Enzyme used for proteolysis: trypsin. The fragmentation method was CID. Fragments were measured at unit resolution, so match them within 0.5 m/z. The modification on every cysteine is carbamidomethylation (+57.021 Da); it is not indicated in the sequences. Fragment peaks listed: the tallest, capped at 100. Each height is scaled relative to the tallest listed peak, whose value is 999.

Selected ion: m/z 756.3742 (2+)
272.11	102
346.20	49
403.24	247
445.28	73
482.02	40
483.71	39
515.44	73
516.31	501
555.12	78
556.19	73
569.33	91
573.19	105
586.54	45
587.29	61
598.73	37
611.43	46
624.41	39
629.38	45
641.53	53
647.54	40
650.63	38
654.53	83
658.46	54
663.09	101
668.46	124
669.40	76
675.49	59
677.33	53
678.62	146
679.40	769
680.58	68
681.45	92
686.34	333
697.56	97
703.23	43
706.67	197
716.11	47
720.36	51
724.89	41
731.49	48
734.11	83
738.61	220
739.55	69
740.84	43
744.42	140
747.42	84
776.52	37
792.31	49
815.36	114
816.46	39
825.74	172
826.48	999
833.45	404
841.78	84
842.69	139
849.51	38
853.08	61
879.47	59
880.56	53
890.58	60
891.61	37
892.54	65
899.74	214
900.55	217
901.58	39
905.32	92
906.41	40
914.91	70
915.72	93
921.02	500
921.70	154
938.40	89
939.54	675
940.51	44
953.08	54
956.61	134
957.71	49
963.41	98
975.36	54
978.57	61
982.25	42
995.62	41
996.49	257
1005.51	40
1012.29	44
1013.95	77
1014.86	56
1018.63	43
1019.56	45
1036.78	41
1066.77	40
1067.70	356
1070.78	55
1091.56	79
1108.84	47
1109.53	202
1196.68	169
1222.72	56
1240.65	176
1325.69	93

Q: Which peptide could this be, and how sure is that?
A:
1. VSEEQLFYLMSR[+10.0083] (99%)

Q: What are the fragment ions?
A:
  272.11 y2
  403.24 y3
  445.28 b4
  516.31 y4
  573.19 b5
  654.53 y10-H2O^2+
  668.46 b6-H2O
  679.40 y5
  680.58 y5 iso1
  686.34 b6
  747.42 prec-H2O^2+
  815.36 b7-H2O
  826.48 y6
  833.45 b7
  939.54 y7
  940.51 y7 iso1
  978.57 b8-H2O
  996.49 b8
  1067.70 y8
  1091.56 b9-H2O
  1109.53 b9
  1196.68 y9
  1222.72 b10-H2O
  1240.65 b10
  1325.69 y10